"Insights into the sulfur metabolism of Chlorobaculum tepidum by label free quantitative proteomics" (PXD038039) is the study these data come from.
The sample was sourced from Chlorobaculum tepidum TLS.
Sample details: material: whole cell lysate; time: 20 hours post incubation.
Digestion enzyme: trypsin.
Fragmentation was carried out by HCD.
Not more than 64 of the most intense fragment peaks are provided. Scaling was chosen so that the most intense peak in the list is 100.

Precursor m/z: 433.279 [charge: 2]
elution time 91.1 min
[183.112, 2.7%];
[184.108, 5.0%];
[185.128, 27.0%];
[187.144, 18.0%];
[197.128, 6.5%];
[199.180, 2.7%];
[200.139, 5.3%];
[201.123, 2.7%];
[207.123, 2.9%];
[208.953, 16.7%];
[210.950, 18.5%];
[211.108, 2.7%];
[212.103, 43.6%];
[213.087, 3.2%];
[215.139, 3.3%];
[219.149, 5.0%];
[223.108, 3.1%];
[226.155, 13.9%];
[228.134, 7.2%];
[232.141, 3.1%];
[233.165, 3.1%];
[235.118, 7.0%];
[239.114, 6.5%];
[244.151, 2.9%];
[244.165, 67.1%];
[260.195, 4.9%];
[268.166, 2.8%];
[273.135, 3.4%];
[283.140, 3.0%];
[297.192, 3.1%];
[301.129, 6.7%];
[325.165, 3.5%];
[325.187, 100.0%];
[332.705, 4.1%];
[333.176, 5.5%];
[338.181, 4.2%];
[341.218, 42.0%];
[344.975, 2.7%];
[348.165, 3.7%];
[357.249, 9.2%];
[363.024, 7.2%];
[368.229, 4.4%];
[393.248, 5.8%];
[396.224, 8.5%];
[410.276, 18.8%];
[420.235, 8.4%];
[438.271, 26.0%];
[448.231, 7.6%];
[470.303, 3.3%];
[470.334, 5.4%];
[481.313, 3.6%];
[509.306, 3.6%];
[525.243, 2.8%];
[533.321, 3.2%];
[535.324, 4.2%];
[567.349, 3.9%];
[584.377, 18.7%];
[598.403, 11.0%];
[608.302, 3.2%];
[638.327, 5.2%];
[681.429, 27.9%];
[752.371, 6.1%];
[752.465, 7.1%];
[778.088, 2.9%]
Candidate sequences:
1. IAPNLLPK | 0.99
Formula: C41H72N10O10
Matched intensity: 56%
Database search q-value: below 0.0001
Species: Chlorobaculum tepidum
Explained peaks:
b2: 185.13
y2-H2O: 226.16
y2: 244.17
APN internal: 283.14
PNL internal: 325.19
y6-NH3 2+: 332.71
y6 2+: 341.22
y3: 357.25
a4: 368.23
b4: 396.22
PNLL internal: 438.27
y4: 470.33
a5: 481.31
b5: 509.31
PNLLP internal: 535.32
y5-NH3: 567.35
y5: 584.38
y6: 681.43
y7: 752.47